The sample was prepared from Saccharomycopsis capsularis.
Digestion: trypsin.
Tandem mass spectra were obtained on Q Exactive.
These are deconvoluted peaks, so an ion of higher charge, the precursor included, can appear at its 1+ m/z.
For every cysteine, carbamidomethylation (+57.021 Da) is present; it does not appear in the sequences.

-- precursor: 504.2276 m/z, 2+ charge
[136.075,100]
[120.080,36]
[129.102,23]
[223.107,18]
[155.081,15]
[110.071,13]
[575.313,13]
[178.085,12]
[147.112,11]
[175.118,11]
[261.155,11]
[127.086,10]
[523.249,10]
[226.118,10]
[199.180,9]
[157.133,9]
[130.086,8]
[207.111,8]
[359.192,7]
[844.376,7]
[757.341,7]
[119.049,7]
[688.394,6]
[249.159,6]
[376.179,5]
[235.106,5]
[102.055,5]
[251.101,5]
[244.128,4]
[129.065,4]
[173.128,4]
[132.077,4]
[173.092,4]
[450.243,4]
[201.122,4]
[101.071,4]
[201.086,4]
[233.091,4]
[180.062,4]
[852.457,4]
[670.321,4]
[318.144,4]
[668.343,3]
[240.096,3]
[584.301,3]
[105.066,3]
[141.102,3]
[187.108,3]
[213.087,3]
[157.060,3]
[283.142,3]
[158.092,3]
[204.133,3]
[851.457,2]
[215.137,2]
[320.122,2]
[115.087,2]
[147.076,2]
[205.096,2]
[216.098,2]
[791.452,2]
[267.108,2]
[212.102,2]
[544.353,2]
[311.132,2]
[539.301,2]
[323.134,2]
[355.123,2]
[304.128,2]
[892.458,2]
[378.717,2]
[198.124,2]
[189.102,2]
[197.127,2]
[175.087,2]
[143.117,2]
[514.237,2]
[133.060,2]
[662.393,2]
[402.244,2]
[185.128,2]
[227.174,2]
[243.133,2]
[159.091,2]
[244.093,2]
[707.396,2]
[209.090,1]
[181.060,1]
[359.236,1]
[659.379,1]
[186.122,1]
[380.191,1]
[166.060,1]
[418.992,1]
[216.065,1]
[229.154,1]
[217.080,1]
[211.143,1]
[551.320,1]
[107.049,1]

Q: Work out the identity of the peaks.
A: 147.112 y1, 261.155 y2, 376.179 y3, 523.249 y4, 670.321 y5, 757.341 y6, 844.376 y7, 251.101 b2, 129.102 y1-H2O, 130.086 y1-NH3, 244.128 y2-NH3, 233.091 b2-H2O, 320.122 b3-H2O, 223.107 a2, 207.111 int. SF-CO, 235.106 int. SF, 120.080 F immonium, 136.075 Y immonium

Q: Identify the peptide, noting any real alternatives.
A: YSSFFDNK
Probability correct: 99%

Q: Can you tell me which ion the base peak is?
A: Ion Y immonium is the peak at m/z 136.075: the immonium ion of tyrosine.

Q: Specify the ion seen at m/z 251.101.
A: The peak at m/z 251.101 is b2: the first 2 residues (YS), charge 1+.

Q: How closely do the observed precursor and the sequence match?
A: That is an error of +1.0 ppm, since the calculated m/z is 504.2271.

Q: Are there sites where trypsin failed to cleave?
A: Zero missed sites.